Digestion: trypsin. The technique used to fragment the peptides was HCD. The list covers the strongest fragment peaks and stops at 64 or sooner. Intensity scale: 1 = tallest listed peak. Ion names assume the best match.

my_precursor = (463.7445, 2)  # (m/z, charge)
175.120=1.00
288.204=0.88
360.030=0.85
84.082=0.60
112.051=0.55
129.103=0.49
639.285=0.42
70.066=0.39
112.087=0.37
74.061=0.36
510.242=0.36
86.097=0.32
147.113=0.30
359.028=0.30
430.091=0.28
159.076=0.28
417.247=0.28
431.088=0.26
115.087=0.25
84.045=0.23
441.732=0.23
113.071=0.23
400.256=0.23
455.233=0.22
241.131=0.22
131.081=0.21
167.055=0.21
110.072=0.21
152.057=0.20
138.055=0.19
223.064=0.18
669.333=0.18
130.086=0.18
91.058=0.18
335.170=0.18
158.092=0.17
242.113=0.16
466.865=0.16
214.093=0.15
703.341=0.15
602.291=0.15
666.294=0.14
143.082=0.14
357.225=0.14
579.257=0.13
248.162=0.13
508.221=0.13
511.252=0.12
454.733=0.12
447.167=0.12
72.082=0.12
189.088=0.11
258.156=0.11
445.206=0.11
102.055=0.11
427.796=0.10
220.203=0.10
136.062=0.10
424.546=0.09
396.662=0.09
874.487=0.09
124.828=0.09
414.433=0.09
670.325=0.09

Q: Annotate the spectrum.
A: a1+ (74.06) | immonium E-H2O (84.05) | immonium L/I (86.10) | immonium E (102.06) | immonium H (110.07) | immonium R-NH3 (112.09) | y1-NH3+ (158.09) | y1+ (175.12) | b2-NH3+ (241.13) | b2+ (258.16) | y2+ (288.20) | y5++ (335.17) | y3+ (417.25) | prec-NH3++ (455.23) | b4+ (510.24) | b5+ (639.29) | y5+ (669.33)

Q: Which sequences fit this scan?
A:
#1 TRHDEIR	fairly confident, 90%

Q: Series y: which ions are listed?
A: y1, y2, y3 and y5.

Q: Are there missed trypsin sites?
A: 1 in total, after R2.

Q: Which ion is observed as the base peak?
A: The identity of the m/z 175.120 peak is y1+: the last residue (R), charge 1+.